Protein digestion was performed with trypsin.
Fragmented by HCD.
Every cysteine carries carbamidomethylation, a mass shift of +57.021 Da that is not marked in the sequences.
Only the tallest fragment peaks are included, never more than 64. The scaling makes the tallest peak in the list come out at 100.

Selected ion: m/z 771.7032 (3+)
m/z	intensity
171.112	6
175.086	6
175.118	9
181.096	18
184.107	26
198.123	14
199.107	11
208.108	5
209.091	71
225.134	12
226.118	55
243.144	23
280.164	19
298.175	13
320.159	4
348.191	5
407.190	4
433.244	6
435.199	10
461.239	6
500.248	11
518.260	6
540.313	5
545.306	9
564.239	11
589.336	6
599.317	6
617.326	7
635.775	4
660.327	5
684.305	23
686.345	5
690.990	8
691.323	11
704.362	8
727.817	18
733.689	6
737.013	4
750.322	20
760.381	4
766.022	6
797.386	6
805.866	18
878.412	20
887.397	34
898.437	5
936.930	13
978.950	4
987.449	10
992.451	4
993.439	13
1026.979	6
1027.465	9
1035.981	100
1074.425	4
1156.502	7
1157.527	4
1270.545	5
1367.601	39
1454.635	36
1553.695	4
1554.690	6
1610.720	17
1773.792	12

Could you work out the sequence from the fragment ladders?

Given a precursor m/z of 771.7032 and a charge of 3+, the neutral mass equals 2312.088 Da.

Start at 19.018 (water plus a proton) and follow the y series from the C-terminus:
y1 175.118: +156.100 = R
y3 435.199: +260.081 = a gap that could be E + M
y4 564.239: +129.040 = E
y5 750.322: +186.083 = W
y6 878.412: +128.090 = K
y7 993.439: +115.027 = D
y8 1156.502: +163.063 = Y
y9 1270.545: +114.043 = N
y10 1367.601: +97.056 = P
y11 1454.635: +87.034 = S
y12 1553.695: +99.060 = V
y13 1610.720: +57.025 = G
y14 1773.792: +163.072 = Y
MH+ exceeds the last y ion by 539.30, corresponding to a gap (residues unknown)

b series, read from the N-terminus, starting from a proton (1.007):
b2 243.144: +242.137 = a gap that could be E + L/I, or K + N
b 540.313: +297.169 = a gap (residues unknown)

From these steps alone: {242.137}{297.169}YGVSPNYDKWE{260.081}R.

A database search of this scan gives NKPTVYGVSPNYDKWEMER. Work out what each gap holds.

242.137: NK, 242.138 by calculation
297.169: PTV, 297.169 by calculation
260.081: ME, 260.083 by calculation
Total: 2312.090 Da calculated, 2312.088 Da from the precursor.

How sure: confident
Peak annotations:
171.112 PT-CO internal
175.118 y1
181.096 PT-H2O internal
199.107 PT internal
225.134 b2-H2O
226.118 b2-NH3
243.144 b2
280.164 PTV-H2O internal
298.175 PTV internal
320.159 VYG internal
407.190 YDK internal
435.199 y3
461.239 PTVY internal
518.260 PTVYG internal
540.313 b5
564.239 y4
617.326 PTVYGV internal
635.775 y9²⁺
684.305 y10²⁺
686.345 b6-NH3
690.990 y17³⁺
691.323 y17³⁺ M+1
727.817 y11²⁺
733.689 y18³⁺
750.322 y5
766.022 precursor-NH3³⁺
805.866 y13²⁺
878.412 y6
887.397 y14²⁺
936.930 y15²⁺
978.950 y16-NH3²⁺
987.449 y16²⁺
993.439 y7
1026.979 y17-H2O²⁺
1027.465 y17-NH3²⁺
1035.981 y17²⁺
1156.502 y8
1270.545 y9
1367.601 y10
1454.635 y11
1553.695 y12
1554.690 y12 M+1
1610.720 y13
1773.792 y14